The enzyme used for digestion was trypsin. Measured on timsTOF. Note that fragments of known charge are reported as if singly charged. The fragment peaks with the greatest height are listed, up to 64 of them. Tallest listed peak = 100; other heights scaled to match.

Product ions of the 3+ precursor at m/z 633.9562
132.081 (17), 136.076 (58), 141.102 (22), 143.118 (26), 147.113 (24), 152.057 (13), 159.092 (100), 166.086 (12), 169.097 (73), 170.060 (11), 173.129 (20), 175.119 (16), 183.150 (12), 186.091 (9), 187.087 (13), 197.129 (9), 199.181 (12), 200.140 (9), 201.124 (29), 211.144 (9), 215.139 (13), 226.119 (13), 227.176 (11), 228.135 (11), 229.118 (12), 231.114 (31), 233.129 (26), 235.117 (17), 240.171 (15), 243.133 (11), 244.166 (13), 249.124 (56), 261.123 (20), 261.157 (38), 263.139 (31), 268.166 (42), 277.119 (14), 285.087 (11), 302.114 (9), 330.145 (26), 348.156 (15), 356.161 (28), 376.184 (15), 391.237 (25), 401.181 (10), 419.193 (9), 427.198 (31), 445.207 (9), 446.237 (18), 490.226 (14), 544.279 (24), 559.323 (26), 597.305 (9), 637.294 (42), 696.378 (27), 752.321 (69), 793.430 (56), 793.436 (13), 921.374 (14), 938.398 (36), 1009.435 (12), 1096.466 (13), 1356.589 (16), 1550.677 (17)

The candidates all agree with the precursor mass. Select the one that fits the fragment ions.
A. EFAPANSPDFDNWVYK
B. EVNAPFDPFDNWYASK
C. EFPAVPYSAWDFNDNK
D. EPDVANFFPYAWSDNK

EFPAVPYSAWDFNDNK, listed as C. Matches (b and y ions) = 4 for A, 2 for B, 13 for C and 3 for D.

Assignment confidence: 0.99
Peak labels:
mz,ion
136.08,Y immonium
141.10,int PA-CO
147.11,y1
159.09,W immonium
169.10,int PA
197.13,int VP
233.13,int PY-CO
249.12,a2
261.12,int PY
261.16,y2
268.17,int PAV
277.12,b2
302.11,int WD
330.15,int PYS-H2O
348.16,int PYS
356.16,b3-H2O
376.18,y3
419.19,int PYSA
427.20,b4-H2O
445.21,b4
490.23,y4
544.28,b5
637.29,y5
752.32,y6
921.37,y7-NH3
938.40,y7
1009.44,y8
1096.47,y9
1356.59,y11